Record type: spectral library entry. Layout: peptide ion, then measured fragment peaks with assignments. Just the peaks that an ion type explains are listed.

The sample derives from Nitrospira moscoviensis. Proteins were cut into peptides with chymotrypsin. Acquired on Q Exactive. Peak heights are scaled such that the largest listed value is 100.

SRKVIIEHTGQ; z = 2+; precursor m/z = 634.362
- 101.072|14 <imm. Q>
- 110.072|100 <imm. H>
- 130.050|19 <y1-17>
- 147.076|71 <y1>
- 204.098|29 <y2>
- 227.114|30 <b2-17>
- 239.115|24 <HT internal>
- 267.110|19 <EH internal>
- 305.146|24 <y3>
- 424.197|19 <y4-18>
- 442.206|33 <y4>
- 471.302|26 <b4>
- 482.290|57 <b8(2+)>
- 532.818|18 <b9(2+)>
- 533.318|20 <b9(2+) iso1>
- 556.393|26 <a5>
- 584.391|32 <b5>
- 669.477|29 <a6>
- 697.467|25 <b6>
- 826.508|45 <b7>
- 963.572|26 <b8>
Certainty: very high

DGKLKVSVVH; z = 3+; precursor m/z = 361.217
- 84.082|51 <imm. K-17>
- 86.097|41 <imm. L/I>
- 88.040|22 <a1>
- 110.072|50 <imm. H>
- 145.061|5 <a2>
- 156.077|100 <y1>
- 173.056|3 <b2>
- 237.135|6 <y2-18>
- 255.146|28 <y2>
- 283.141|11 <b3-18>
- 299.208|3 <GKL internal>
- 301.152|8 <b3>
- 354.215|4 <y3>
- 391.248|3 <y7(2+)>
- 396.226|7 <b4-18>
- 414.235|12 <b4>
- 441.247|19 <y4>
- 540.315|7 <y5>
Certainty: very high

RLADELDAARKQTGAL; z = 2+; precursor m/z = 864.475
- 132.102|5 <y1>
- 270.193|6 <b2>
- 341.229|8 <b3>
- 439.230|10 <b4-17>
- 456.257|100 <b4>
- 585.299|7 <b5>
- 599.348|6 <y6-18>
- 617.363|12 <y6>
- 790.421|7 <b15-17(2+)>
- 813.412|58 <b7>
- 855.469|14 <parent-18(2+)>
- 855.962|54 <parent-17(2+)>
- 915.541|61 <y9>
- 1030.565|6 <y10>
- 1094.560|5 <b10-17>
- 1272.691|35 <y12>
Certainty: very high